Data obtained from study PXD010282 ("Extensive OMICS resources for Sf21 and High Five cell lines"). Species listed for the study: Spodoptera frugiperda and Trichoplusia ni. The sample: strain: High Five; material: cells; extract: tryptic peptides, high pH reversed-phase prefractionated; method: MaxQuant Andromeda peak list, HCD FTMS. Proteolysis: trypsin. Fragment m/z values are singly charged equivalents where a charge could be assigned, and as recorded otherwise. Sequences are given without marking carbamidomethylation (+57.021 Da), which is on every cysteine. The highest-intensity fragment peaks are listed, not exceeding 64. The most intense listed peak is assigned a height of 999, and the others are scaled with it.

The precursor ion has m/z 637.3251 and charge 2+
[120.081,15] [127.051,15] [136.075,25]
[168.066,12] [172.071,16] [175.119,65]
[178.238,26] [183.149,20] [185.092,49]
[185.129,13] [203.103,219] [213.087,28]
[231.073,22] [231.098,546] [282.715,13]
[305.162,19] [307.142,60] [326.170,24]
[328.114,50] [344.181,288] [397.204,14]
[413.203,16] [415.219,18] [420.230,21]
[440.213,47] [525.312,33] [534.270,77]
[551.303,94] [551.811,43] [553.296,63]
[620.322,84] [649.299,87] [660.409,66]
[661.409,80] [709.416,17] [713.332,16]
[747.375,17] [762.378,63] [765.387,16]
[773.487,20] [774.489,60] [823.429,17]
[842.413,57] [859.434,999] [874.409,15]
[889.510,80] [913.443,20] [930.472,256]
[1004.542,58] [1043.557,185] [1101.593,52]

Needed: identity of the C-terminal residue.
Lysine (K).

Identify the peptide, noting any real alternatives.
TELAPLDNLCK
Confidence: 99%
Alternatives: none

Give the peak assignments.
185.129  internal LA
203.103  a2
213.087  b2-H2O
231.098  b2
307.142  y2
326.170  b3-H2O
344.181  b3
397.204  b4-H2O
415.219  b4
420.230  y3
440.213  internal PLDN
534.270  y4
553.296  internal PLDNL
649.299  y5
713.332  internal PLDNLC
762.378  y6
842.413  y7-NH3
859.434  y7
913.443  y8-NH3
930.472  y8
1043.557  y9

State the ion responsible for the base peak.
mz=859.434; ion=y7; description=the last 7 residues (PLDNLCK), charge 1+

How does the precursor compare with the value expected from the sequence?
Calculated m/z 637.3265 implies an error of -2.2 ppm.

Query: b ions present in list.
b2, b3 and b4.

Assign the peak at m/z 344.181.
The ion observed at m/z 344.181 is b3. It represents the first 3 residues (TEL), charge 1+.